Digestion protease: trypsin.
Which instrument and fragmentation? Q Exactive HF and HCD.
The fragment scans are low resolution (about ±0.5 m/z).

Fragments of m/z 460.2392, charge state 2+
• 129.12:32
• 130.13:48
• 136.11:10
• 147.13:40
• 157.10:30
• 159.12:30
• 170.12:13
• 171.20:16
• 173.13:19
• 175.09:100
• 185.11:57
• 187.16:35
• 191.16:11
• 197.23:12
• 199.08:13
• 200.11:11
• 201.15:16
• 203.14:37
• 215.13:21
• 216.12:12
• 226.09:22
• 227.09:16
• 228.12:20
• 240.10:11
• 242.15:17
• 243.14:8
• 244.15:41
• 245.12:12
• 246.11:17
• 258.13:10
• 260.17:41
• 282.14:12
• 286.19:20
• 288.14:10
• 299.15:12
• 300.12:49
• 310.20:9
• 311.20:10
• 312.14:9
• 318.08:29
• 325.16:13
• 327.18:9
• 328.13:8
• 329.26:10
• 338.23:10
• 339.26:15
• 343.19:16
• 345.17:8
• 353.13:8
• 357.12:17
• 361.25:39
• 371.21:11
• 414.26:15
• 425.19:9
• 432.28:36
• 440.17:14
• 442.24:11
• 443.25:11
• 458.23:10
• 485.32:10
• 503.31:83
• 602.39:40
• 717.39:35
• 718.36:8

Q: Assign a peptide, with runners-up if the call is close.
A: DSDVAATLK (0.99)

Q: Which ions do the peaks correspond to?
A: 129.12 is y(1)-H2O, 147.13 is y(1), 175.09 is a(2), 185.11 is b(2)-H2O, 203.14 is b(2), 242.15 is y(2)-H2O, 260.17 is y(2), 300.12 is b(3)-H2O, 318.08 is b(3), 343.19 is y(3)-H2O, 361.25 is y(3), 414.26 is y(4)-H2O, 432.28 is y(4), 485.32 is y(5)-H2O, 503.31 is y(5), 602.39 is y(6), 717.39 is y(7), 718.36 is y(7) isotope

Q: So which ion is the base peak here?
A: Identity of m/z 175.09: a(2) - the first 2 residues (DS), charge 1+, minus CO.